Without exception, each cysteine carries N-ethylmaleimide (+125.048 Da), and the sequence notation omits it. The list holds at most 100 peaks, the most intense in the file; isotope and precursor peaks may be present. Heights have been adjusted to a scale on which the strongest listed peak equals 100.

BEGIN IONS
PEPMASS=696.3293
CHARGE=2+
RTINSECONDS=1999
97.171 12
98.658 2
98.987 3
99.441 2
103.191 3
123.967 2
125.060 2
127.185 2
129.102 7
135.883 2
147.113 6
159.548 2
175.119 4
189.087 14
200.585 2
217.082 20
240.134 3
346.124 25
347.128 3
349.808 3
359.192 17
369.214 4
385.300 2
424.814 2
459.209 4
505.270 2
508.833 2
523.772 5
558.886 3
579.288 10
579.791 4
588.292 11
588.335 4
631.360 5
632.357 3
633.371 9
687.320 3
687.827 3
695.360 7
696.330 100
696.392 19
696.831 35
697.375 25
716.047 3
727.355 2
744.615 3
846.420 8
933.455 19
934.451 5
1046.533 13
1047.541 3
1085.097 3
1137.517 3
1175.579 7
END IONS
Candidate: SEELSEETKPDK [0.99]
Modifications: none
Formula: C57H94N14O26
Monoisotopic mass: 1390.6464 Da
Matched intensity: 70%
Bonds covered: 7 of 11
Protein: Titin (clone 1.14, B7Z0I8)
Residues: 1433-1444
Species: Drosophila melanogaster
Fragment assignments: 147.113 [y1], 359.192 [y3], 588.335 [y5], 846.420 [y7], 933.455 [y8], 1046.533 [y9], 523.772 [y9++], 1175.579 [y10], 588.292 [y10++], 217.082 [b2], 346.124 [b3], 459.209 [b4], 129.102 [y1-H2O], 579.288 [y10-H2O++], 189.087 [a2], 687.320 [p-H2O++], 696.330 [p++], 347.128 [b3 isotope], 579.791 [y10-H2O++ isotope], 687.827 [p-H2O++ isotope], 696.831 [p++ isotope], 934.451 [y8 isotope], 1047.541 [y9 isotope]

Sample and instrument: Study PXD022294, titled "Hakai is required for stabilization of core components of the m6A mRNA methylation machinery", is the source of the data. The sample was taken from Drosophila melanogaster. Sample conditions: strain: S2R+; material: cells; genotype: control knockdown (lacZ dsRNA). Proteolysis: trypsin. Fragmentation by HCD; spectra measured on Q Exactive Plus.